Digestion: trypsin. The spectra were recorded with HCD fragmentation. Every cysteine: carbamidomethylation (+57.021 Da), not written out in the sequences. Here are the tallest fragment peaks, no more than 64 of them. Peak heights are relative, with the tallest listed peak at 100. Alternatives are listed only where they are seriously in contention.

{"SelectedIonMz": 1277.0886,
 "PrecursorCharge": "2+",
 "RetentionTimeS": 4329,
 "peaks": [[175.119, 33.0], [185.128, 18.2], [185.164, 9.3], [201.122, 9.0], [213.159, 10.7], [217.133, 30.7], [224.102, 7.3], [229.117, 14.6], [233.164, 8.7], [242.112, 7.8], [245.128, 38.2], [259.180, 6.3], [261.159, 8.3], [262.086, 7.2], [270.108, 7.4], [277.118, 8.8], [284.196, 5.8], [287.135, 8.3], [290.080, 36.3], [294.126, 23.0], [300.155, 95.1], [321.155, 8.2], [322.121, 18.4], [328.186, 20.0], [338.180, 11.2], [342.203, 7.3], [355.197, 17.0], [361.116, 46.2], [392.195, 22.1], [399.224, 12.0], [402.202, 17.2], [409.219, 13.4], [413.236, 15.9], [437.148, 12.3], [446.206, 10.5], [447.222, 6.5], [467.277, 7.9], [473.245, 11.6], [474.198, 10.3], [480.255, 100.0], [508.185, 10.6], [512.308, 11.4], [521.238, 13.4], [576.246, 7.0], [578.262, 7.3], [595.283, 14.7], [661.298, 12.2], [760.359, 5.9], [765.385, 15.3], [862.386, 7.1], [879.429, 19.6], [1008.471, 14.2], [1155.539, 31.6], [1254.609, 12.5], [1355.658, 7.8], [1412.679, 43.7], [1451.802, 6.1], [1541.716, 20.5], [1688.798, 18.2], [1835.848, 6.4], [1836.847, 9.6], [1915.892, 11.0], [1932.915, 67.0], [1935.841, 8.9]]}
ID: not identified